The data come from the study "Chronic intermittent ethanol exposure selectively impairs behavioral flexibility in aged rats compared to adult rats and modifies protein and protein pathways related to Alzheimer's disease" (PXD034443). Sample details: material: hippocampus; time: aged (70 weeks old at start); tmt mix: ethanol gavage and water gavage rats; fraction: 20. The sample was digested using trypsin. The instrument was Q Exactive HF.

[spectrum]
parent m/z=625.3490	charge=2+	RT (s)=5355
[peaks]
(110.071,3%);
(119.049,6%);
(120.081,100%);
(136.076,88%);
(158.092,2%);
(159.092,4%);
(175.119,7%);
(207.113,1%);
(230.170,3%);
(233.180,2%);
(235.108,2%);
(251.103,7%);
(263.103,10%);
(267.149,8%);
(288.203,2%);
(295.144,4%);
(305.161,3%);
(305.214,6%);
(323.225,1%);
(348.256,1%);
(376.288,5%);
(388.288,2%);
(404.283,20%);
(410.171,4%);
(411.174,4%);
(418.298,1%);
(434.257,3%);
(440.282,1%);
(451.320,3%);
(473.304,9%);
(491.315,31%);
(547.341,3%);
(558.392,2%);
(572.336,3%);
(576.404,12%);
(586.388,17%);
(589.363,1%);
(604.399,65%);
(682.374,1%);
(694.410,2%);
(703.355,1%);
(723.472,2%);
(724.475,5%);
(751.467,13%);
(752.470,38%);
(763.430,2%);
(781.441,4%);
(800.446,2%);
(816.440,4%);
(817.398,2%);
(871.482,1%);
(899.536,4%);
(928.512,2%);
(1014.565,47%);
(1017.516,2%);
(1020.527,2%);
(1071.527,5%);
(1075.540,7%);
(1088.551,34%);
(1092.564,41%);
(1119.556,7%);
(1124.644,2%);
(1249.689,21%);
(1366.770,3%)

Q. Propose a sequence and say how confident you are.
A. [+304.2071]-ELFSFFR [0.99]

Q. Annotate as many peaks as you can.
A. {"175.119": "y1+", "703.355": "y5+", "816.440": "y6+", "434.257": "b1+", "547.341": "b2+", "694.410": "b3+", "781.441": "b4+", "928.512": "b5+", "158.092": "y1-NH3+", "305.161": "y2-NH3+", "763.430": "b4-H2O+", "1249.689": "prec+", "120.081": "imm F", "305.214": "intact tag"}

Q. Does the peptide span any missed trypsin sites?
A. Count: 0.